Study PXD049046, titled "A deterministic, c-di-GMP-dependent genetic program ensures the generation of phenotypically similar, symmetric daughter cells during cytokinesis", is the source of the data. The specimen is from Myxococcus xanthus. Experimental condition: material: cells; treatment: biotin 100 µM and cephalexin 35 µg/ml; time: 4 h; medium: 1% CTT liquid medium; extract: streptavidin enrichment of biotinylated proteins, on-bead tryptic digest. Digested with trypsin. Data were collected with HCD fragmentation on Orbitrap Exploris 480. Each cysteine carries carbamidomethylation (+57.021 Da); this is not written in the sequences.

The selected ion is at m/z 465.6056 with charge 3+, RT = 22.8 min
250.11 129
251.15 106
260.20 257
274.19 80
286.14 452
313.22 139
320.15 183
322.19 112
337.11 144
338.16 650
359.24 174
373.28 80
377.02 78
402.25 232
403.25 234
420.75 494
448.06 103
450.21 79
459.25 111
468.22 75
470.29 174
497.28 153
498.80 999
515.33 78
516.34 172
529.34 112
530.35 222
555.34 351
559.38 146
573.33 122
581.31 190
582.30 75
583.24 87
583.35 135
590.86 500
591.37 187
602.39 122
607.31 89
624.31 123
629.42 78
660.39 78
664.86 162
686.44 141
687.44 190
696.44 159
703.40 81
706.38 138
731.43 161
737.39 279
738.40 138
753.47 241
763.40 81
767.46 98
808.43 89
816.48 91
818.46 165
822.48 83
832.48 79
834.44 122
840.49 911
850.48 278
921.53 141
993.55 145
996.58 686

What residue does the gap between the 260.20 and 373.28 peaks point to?
Between the peaks lies a gap of 113.08, matching leucine or isoleucine (L/I), for which the residue mass is 113.08.

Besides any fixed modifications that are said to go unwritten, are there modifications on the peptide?
No, nothing to report.

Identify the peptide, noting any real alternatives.
* DVAIGVSGHSVIIK	almost certain

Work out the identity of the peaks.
[(260.20, "y(2)"), (286.14, "b(3)"), (373.28, "y(3)"), (420.75, "y(8)++"), (470.29, "y(9)++"), (498.80, "y(10)++"), (555.34, "y(11)++"), (559.38, "y(5)"), (590.86, "y(12)++"), (696.44, "y(6)"), (753.47, "y(7)"), (822.48, "y(8)-H2O"), (840.49, "y(8)"), (996.58, "y(10)")]

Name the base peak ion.
m/z 498.80 is labelled y(10)++, which refers to the last 10 residues (GVSGHSVIIK), charge 2+.